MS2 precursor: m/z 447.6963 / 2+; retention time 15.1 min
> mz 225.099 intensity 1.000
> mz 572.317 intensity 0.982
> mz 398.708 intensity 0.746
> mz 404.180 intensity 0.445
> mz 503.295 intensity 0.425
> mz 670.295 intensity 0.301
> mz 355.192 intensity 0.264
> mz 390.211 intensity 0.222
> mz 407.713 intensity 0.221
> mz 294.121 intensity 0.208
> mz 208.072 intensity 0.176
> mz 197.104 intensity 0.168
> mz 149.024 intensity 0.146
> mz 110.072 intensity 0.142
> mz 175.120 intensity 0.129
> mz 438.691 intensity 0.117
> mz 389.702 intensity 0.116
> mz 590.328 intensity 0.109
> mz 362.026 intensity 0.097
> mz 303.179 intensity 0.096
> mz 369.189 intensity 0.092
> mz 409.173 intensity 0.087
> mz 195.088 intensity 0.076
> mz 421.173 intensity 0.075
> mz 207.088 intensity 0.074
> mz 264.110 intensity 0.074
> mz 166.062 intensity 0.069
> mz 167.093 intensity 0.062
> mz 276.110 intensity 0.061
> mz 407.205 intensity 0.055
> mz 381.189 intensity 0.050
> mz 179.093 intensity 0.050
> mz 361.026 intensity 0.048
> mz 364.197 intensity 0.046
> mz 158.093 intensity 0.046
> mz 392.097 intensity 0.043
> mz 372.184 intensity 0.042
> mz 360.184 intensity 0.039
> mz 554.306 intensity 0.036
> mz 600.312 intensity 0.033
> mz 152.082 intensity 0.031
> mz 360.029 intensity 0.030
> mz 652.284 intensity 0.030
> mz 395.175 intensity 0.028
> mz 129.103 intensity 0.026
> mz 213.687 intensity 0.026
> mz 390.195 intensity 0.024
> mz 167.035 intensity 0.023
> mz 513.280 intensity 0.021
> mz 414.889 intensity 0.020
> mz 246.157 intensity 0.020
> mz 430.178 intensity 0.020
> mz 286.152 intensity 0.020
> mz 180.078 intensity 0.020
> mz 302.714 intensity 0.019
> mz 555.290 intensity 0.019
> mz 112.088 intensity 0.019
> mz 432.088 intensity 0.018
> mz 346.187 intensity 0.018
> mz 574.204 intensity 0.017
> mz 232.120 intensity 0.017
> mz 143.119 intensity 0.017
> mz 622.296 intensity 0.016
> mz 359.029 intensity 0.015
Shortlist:
1. SHS[+79.9663]LSGAR (confident)
Modifications: phosphorylation on S3
Theoretical neutral mass: 893.3756 Da
Explained intensity: 72%
Bonds covered: 7 of 7
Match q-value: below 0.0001
Protein match: Transmembrane protein 184B (TMEM184B, Q9Y519)
Precursor neutral mass: 893.378 Da
Residues whose order the peaks leave open: none
Explained peaks: 175.120 y1 | 246.157 y2 | 303.179 y3 | 390.211 y4 | 503.295 y5 | 670.295 y6 | 404.180 y7²⁺ | 225.099 b2 | 392.097 b3 | 158.093 y1-NH3 | 286.152 y3-NH3 | 572.317 y6-H3PO4 | 652.284 y6-H2O | 355.192 y7-H3PO4²⁺ | 395.175 y7-H2O²⁺ | 207.088 b2-H2O | 294.121 b3-H3PO4 | 407.205 b4-H3PO4 | 574.204 b5-H2O | 622.296 b7-H3PO4 | 197.104 a2 | 398.708 precursor-H3PO4²⁺ | 438.691 precursor-H2O²⁺ | 110.072 immonium H | 112.088 immonium R-NH3

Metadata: Organism(s): Homo sapiens. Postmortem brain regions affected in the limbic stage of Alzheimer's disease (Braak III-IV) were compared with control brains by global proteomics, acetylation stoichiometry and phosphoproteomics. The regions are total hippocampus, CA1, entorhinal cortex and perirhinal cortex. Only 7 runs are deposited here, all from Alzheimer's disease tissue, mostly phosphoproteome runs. Recorded for this sample: material: brain tissue, perirhinal cortex; clinical group: Alzheimer's disease (Braak stage III-IV); extract: Fe(III)-IMAC phosphopeptide enrichment. The protease here was trypsin. Mass spectrometer: Q Exactive HF. Fragmentation method: HCD.